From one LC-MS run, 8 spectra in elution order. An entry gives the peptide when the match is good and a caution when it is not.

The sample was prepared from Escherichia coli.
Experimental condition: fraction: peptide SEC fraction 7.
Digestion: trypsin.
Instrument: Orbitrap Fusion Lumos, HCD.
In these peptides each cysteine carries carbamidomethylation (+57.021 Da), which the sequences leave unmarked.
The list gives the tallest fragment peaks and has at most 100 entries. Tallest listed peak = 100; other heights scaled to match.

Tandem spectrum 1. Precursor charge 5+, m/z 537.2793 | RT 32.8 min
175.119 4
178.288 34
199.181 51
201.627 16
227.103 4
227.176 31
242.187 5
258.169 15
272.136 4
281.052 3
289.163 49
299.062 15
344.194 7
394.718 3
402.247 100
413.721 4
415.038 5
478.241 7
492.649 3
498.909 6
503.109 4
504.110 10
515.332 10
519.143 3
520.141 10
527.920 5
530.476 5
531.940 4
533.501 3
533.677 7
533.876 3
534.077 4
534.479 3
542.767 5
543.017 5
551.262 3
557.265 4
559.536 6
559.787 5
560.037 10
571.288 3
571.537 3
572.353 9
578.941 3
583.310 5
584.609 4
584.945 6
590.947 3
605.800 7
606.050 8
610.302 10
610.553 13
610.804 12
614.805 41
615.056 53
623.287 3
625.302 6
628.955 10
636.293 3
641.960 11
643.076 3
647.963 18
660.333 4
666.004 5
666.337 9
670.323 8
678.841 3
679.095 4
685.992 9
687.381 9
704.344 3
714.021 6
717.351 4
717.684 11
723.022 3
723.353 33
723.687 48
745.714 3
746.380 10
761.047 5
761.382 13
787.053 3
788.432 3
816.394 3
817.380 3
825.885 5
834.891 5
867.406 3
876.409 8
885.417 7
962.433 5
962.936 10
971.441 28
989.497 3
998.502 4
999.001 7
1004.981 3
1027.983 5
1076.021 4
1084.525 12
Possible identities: {"ILPELKDDKEISSHDSSTN[Deamidated]GLINR": "strong, 90%"}
Modified residues: deamidation on N19; Explained intensity: 46%; Backbone bonds with an ion: 10 of 23; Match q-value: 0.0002; Source protein: Glucose-6-phosphate isomerase (pgi, P0A6T2); Measured neutral mass: 2681.360 Da
Fragment assignments:
- y1, 175.119
- y2, 289.163
- y3, 402.247
- y3 2+, 201.627
- y4, 515.332
- y4 2+, 258.169
- y5, 572.353
- y6, 687.381
- y6 2+, 344.194
- y7, 788.432
- y7 2+, 394.718
- y17 3+, 625.302
- y21 3+, 787.053
- b2, 227.176
- b18 2+, 998.502
- b18 3+, 666.004
- b19 3+, 704.344
- b20 2+, 1084.525
- b20 3+, 723.353
- b21 3+, 761.047
- y2-NH3, 272.136
- b18-H2O 2+, 989.497
- b20-NH3 2+, 1076.021
- a2, 199.181
- prec-H2O 5+, 533.677
- prec-NH3 5+, 533.876
- int(PELKD), 583.310
- prec-NH3 5+ isotope, 534.077
- b18 3+ isotope, 666.337
- b20 3+ isotope, 723.687
- b18 2+ isotope, 999.001

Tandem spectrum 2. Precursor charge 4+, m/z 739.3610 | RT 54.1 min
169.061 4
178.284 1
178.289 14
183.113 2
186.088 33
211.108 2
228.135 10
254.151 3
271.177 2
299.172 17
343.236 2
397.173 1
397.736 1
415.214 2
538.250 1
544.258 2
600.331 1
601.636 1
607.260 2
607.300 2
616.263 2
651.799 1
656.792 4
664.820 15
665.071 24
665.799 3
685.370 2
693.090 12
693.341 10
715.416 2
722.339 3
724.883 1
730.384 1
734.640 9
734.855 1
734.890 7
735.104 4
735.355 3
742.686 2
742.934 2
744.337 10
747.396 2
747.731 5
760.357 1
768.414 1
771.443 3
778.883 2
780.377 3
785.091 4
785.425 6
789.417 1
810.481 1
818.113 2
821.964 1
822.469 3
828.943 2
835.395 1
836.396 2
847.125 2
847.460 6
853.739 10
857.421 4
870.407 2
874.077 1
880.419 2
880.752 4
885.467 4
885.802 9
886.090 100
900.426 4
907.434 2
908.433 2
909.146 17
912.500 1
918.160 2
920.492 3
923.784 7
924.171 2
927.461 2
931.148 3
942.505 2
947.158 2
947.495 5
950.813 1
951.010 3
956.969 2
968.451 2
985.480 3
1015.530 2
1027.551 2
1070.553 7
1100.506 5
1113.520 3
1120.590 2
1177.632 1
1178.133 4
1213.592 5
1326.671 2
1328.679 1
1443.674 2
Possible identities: {"ANLPGYLGNCHSSGTVILDQLGE[Methyl]EHMK": "moderate, 80%", "ANLPGYLGNCHSSGTVILDQLGEE[Methyl]HMK": "very weak, 10%"}
The site of the modification is ambiguous.
Source protein: Phosphopentomutase (deoB, P0A6K8); Measured neutral mass: 2953.415 Da
Fragment assignments for the first candidate:
- y3, 415.214
- y4, 544.258
- y6, 744.337
- y7, 857.421
- y8, 985.480
- y9, 1100.506
- y10, 1213.592
- y10 2+, 607.300
- y11, 1326.671
- y20 2+, 1113.520
- y20 3+, 742.686
- y21 3+, 780.377
- y23 3+, 853.739
- y24 3+, 886.090
- y24 4+, 664.820
- y25 3+, 923.784
- y25 4+, 693.090
- b2, 186.088
- b3, 299.172
- y8-NH3, 968.451
- b2-NH3, 169.061
- b8-H2O, 768.414
- a3, 271.177
- prec-H2O 4+, 734.855
- prec-NH3 4+, 735.104
- int(NL), 228.135
- y24 4+ isotope, 665.071
- y25 4+ isotope, 693.341
- prec-NH3 4+ isotope, 735.355

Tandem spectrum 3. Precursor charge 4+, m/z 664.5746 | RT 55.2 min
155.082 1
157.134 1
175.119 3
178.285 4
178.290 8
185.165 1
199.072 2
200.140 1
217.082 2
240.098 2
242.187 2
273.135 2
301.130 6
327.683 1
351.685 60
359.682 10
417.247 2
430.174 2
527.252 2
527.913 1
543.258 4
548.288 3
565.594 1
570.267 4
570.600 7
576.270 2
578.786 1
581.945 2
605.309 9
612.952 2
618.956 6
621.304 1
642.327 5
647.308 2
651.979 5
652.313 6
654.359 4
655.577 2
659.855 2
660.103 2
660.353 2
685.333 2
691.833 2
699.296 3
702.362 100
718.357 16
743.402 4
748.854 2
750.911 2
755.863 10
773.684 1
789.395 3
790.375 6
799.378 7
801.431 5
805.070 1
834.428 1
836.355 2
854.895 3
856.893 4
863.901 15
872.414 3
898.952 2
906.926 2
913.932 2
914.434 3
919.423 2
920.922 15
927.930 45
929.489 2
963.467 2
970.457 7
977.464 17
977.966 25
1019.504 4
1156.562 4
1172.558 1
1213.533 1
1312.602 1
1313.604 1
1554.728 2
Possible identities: no confident match
Measured neutral mass: 2654.269 Da

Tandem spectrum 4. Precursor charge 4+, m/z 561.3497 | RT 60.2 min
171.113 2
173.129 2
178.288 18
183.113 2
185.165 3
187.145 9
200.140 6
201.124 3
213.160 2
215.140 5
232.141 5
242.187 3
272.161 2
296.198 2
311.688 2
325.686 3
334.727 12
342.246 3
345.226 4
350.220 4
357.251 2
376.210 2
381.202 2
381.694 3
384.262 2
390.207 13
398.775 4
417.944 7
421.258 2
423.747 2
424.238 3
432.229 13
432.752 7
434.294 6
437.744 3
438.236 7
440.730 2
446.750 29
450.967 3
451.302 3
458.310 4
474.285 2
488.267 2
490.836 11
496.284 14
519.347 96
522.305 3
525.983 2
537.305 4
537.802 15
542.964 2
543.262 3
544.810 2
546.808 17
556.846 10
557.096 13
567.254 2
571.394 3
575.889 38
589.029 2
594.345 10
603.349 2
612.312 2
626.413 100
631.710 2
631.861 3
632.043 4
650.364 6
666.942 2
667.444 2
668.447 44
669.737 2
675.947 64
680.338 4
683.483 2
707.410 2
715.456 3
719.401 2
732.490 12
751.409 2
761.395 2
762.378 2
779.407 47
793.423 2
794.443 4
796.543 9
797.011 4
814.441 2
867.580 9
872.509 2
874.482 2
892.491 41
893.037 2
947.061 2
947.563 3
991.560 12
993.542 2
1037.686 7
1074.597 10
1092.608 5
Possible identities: {"VLHATQELVTLGLAKPILIGR": "very strong, 99%"}
Modified residues: none; Explained intensity: 87%; Backbone bonds with an ion: 18 of 20; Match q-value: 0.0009; Source protein: NADP-dependent malic enzyme (maeB, P76558); Measured neutral mass: 2241.370 Da
Fragment assignments:
- y2, 232.141
- y3, 345.226
- y4, 458.310
- y5, 571.394
- y6, 668.447
- y6 2+, 334.727
- y7, 796.543
- y7 2+, 398.775
- y8, 867.580
- y8 2+, 434.294
- y9 2+, 490.836
- y10, 1037.686
- y10 2+, 519.347
- y11 2+, 575.889
- y11 3+, 384.262
- y12 2+, 626.413
- y12 3+, 417.944
- y13 2+, 675.947
- y13 3+, 450.967
- y14 2+, 732.490
- y15 2+, 797.011
- b2, 213.160
- b3, 350.220
- b4, 421.258
- b5, 522.305
- b6, 650.364
- b6 2+, 325.686
- b7, 779.407
- b7 2+, 390.207
- b8, 892.491
- b8 2+, 446.750
- b9, 991.560
- b9 2+, 496.284
- b10, 1092.608
- b10 2+, 546.808
- b11 2+, 603.349
- b12 2+, 631.861
- b17 2+, 893.037
- y13-H2O 2+, 666.942
- b7-H2O, 761.395
- b7-NH3, 762.378
- b7-H2O 2+, 381.202
- b7-NH3 2+, 381.694
- b8-H2O, 874.482
- b8-H2O 2+, 437.744
- b8-NH3 2+, 438.236
- b10-H2O, 1074.597
- b10-H2O 2+, 537.802
- b11-H2O 2+, 594.345
- a2, 185.165
- a7, 751.409
- prec-H2O 4+, 556.846
- prec-NH3 4+, 557.096
- int(LG), 171.113
- int(VT-CO), 173.129
- int(VT-H2O), 183.113
- int(TL-CO), 187.145
- int(AK), 200.140
- int(VT), 201.124
- int(TL), 215.140
- int(TLG), 272.161
- y13 3+ isotope, 451.302
- y13-H2O 2+ isotope, 667.444

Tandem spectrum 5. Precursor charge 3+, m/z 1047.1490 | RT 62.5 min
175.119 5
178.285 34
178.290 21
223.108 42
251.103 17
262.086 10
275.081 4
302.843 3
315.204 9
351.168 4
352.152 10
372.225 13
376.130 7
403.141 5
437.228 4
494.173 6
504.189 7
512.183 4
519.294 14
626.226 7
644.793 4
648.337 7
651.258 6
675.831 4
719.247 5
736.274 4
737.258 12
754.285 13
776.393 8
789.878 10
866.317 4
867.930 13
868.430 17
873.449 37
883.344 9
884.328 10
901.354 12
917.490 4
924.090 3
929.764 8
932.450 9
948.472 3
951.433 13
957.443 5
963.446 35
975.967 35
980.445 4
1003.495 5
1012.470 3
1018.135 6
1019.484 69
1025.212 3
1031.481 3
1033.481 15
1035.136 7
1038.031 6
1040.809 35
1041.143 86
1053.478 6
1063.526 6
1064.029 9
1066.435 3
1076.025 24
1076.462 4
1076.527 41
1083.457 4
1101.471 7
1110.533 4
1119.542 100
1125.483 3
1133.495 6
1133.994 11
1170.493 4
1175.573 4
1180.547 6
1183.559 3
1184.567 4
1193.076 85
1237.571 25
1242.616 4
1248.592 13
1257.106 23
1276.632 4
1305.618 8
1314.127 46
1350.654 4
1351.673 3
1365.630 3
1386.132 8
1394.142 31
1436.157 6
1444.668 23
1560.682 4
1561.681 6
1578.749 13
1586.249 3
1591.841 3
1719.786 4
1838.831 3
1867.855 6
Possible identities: {"SYTCNQFSLSSERPMIGFCPGAEFGPAK isolated at M+1": "very strong, 99%"}
Modified residues: only the fixed ones; Explained intensity: 84%; Backbone bonds with an ion: 22 of 27; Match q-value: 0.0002; Source protein: Lipopolysaccharide heptosyltransferase 2 (waaF, P37692); Measured neutral mass: 3138.425 Da (M+1 peak)
Fragment assignments:
- y3, 315.204
- y4, 372.225
- y5, 519.294
- y6, 648.337
- y8, 776.393
- y9, 873.449
- y9 2+, 437.228
- y10, 1033.481
- y11, 1180.547
- y12, 1237.571
- y13, 1350.654
- y13 2+, 675.831
- y15, 1578.749
- y15 2+, 789.878
- y16 2+, 867.930
- y17 2+, 932.450
- y18 2+, 975.967
- y19 2+, 1019.484
- y20 2+, 1076.025
- y21 2+, 1119.542
- y22 2+, 1193.076
- y23 2+, 1257.106
- y24 2+, 1314.127
- y25 2+, 1394.142
- y25 3+, 929.764
- y26 2+, 1444.668
- y26 3+, 963.446
- b2, 251.103
- b3, 352.152
- b4, 512.183
- b5, 626.226
- b6, 754.285
- b7, 901.354
- b9, 1101.471
- b13, 1560.682
- b16 2+, 951.433
- b18 2+, 1053.478
- b19 2+, 1133.495
- y21-H2O 2+, 1110.533
- y22-NH3 2+, 1184.567
- y23-NH3 2+, 1248.592
- y24-NH3 2+, 1305.618
- y26-NH3 2+, 1436.157
- b4-H2O, 494.173
- b6-H2O, 736.274
- b6-NH3, 737.258
- b7-H2O, 883.344
- b7-NH3, 884.328
- b9-H2O, 1083.457
- b10-H2O, 1170.493
- a2, 223.108
- prec-H2O 3+, 1040.809
- prec-NH3 3+, 1041.143
- int(TC), 262.086
- int(CN), 275.081
- int(TCN), 376.130
- int(CNQ), 403.141
- int(TCNQ), 504.189
- y16 2+ isotope, 868.430
- y20 2+ isotope, 1076.527
- b19 2+ isotope, 1133.994
- b13 isotope, 1561.681

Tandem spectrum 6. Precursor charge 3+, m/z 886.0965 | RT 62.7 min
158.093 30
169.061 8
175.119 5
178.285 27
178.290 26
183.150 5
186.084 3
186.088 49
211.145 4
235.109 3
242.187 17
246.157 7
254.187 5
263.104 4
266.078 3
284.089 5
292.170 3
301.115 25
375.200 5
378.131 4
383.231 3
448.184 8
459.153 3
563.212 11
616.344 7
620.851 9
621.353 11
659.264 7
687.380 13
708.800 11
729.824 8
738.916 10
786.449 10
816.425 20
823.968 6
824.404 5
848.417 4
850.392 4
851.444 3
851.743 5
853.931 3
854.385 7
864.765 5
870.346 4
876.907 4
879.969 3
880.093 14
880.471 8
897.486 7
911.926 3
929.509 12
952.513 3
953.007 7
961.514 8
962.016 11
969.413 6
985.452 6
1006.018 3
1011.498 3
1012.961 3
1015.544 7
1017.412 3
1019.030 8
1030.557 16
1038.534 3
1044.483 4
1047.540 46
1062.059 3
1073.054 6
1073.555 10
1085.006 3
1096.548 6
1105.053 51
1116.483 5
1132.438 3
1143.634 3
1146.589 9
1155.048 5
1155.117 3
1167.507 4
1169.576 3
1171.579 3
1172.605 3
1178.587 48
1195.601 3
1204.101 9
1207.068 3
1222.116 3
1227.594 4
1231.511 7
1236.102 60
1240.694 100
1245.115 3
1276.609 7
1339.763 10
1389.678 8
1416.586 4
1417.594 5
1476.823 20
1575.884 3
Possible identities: {"NADFDGDQM[Oxidation]AVHVPLTLEAQLEAR": "very strong, 99%"}
Modified residues: oxidation on M9; Explained intensity: 77%; Backbone bonds with an ion: 22 of 23; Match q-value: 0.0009; Source protein: DNA-directed RNA polymerase subunit beta' (rpoC, P0A8T8); Measured neutral mass: 2655.268 Da
Fragment assignments:
- y1, 175.119
- y2, 246.157
- y3, 375.200
- y5, 616.344
- y6, 687.380
- y7, 816.425
- y8, 929.509
- y9, 1030.557
- y10, 1143.634
- y11, 1240.694
- y11 2+, 620.851
- y12, 1339.763
- y13, 1476.823
- y13 2+, 738.916
- y14, 1575.884
- y15 2+, 823.968
- y16 2+, 897.486
- y17 2+, 961.514
- y18 2+, 1019.030
- y19 2+, 1047.540
- y20 2+, 1105.053
- y21 2+, 1178.587
- y22 2+, 1236.102
- y22 3+, 824.404
- b2, 186.088
- b3, 301.115
- b4, 448.184
- b5, 563.212
- b12 2+, 659.264
- b13, 1416.586
- b13 2+, 708.800
- b18 2+, 985.452
- b20 2+, 1085.006
- y17-H2O 2+, 952.513
- y17-NH3 2+, 953.007
- y19-CH4SO 2+, 1015.544
- y19-H2O 2+, 1038.534
- y20-CH4SO 2+, 1073.054
- y20-NH3 2+, 1096.548
- y21-CH4SO 2+, 1146.589
- y21-H2O 2+, 1169.576
- y22-CH4SO 2+, 1204.101
- y22-NH3 2+, 1227.594
- b2-NH3, 169.061
- b3-NH3, 284.089
- b17-H2O 2+, 911.926
- a2, 158.093
- prec-CH4SO 3+, 864.765
- prec-H2O 3+, 880.093
- int(PL-CO), 183.150
- int(PL), 211.145
- int(DF-CO), 235.109
- int(DF), 263.104
- int(DFD), 378.131
- y11 2+ isotope, 621.353
- y17 2+ isotope, 962.016
- y20-CH4SO 2+ isotope, 1073.555
- b13 isotope, 1417.594

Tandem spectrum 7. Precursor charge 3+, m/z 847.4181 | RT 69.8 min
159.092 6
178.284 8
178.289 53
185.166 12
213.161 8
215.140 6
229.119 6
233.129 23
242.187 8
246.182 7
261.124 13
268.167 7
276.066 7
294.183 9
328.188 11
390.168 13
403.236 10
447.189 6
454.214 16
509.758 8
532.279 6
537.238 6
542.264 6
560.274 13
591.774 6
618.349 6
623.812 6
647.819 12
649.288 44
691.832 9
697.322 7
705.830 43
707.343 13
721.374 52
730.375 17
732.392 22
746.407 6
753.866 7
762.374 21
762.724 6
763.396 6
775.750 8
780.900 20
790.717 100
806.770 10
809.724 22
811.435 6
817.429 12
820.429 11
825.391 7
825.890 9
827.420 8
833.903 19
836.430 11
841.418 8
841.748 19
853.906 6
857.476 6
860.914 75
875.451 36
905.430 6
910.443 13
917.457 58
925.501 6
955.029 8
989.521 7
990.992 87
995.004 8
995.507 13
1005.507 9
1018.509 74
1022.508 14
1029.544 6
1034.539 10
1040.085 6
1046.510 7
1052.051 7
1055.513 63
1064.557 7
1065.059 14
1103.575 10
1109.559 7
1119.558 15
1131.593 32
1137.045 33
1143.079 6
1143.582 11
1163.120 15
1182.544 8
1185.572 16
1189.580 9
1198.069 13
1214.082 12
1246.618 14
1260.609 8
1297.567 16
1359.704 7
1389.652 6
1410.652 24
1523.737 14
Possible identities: {"LGPYEFICTGRPDE[Methyl]GIPAVCFK": "strong, 90%"}
Modified residues: methylation on E14; Explained intensity: 48%; Backbone bonds with an ion: 16 of 21; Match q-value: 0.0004; Measured neutral mass: 2539.232 Da
Fragment assignments:
- y2, 294.183
- y3, 454.214
- y6, 721.374
- y9, 1034.539
- y11, 1246.618
- y11 2+, 623.812
- y13 2+, 730.375
- y14 2+, 780.900
- y15 2+, 860.914
- y16 2+, 917.457
- y17 2+, 990.992
- y18 2+, 1055.513
- y19 2+, 1137.045
- y20 2+, 1185.572
- y20 3+, 790.717
- y21 2+, 1214.082
- y21 3+, 809.724
- b3, 268.167
- b5, 560.274
- b6, 707.343
- b7, 820.429
- b11 2+, 647.819
- b13 2+, 753.866
- b14 2+, 825.391
- b15 2+, 853.906
- b16 2+, 910.443
- y7-NH3, 817.429
- y18-H2O 2+, 1046.510
- b5-H2O, 542.264
- a5, 532.279
- prec-H2O 3+, 841.418
- prec-NH3 3+, 841.748
- int(PYE), 390.168
- int(GPYE), 447.189
- int(PYEF), 537.238
- b14 2+ isotope, 825.890

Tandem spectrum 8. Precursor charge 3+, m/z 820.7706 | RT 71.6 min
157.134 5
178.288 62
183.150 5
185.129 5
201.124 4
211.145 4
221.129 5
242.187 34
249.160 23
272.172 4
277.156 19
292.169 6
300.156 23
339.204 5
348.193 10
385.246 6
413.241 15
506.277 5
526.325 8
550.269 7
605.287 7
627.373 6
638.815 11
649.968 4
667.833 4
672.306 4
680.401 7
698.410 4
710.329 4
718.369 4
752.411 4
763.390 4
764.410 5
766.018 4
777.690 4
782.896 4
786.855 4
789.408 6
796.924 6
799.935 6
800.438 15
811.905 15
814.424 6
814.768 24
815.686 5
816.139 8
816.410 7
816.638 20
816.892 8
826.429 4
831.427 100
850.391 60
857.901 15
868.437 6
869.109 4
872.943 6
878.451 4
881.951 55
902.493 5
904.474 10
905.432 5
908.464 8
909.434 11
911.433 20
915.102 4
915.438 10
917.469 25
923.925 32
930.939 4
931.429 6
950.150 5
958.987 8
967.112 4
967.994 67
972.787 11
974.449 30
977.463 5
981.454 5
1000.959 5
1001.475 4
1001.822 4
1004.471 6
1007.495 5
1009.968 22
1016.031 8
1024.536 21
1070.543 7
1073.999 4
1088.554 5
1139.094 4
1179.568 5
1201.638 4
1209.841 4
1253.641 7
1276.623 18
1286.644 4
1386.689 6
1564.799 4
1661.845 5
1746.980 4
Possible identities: {"ALDILTATPPDVFNHNLE[Methyl]NVPR": "very weak, 35%", "other": "moderate, 65%"}
Measured neutral mass: 2459.290 Da
Fragment assignments:
- y2, 272.172
- y10, 1253.641
- y13, 1564.799
- y13 2+, 782.896
- y14, 1661.845
- y14 2+, 831.427
- y15 2+, 881.951
- y16 2+, 917.469
- y17 2+, 967.994
- y18 2+, 1024.536
- b2, 185.129
- b3, 300.156
- b4, 413.241
- b5, 526.325
- b6, 627.373
- b7, 698.410
- y9-H2O, 1088.554
- y15-H2O 2+, 872.943
- y17-H2O 2+, 958.987
- y18-NH3 2+, 1016.031
- b7-H2O, 680.401
- b17-NH3 2+, 908.464
- a2, 157.134
- a4, 385.246
- prec-H2O 3+, 814.768
- int(PDVFNH), 710.329